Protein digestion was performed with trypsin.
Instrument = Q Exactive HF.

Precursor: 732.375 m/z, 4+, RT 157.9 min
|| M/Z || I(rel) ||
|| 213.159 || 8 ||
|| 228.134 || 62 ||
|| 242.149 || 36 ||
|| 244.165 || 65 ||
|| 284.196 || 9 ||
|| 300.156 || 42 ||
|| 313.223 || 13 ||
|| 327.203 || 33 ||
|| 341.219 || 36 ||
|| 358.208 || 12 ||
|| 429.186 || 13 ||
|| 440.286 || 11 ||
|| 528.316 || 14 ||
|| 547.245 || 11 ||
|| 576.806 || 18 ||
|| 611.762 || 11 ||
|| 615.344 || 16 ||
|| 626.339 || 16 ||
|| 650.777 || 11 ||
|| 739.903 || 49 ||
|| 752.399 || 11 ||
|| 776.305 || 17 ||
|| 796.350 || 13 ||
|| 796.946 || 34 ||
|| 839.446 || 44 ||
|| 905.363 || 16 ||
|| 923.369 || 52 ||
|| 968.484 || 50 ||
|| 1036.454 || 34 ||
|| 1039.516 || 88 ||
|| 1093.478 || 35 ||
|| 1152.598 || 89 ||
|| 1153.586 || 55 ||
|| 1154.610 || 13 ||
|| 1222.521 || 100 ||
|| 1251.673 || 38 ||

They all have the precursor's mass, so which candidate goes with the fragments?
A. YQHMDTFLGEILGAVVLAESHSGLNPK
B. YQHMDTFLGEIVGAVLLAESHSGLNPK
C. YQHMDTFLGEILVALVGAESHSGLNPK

Answer: A

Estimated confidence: 99%
Ions assigned: 1222.521 (b10), 1152.598 (y11), 1039.516 (y10), 244.165 (y2), 228.134 (internal LN), 923.369 (b7), 968.484 (y9), 739.903 (y15(2+)), 839.446 (y8), 300.156 (internal LGE), 1251.673 (y12), 242.149 (internal LGA), 341.219 (internal LGAV), 1093.478 (b9), 1036.454 (b8), 327.203 (internal GAVV), 576.806 (y11(2+)), 776.305 (b6), 905.363 (b7-18), 626.339 (y12(2+)), 615.344 (y6), 528.316 (y5), 429.186 (b3), 358.208 (y3), 752.399 (y7), 547.245 (b9(2+)), 611.762 (b10(2+)), 284.196 (internal ILG), 213.159 (internal VL)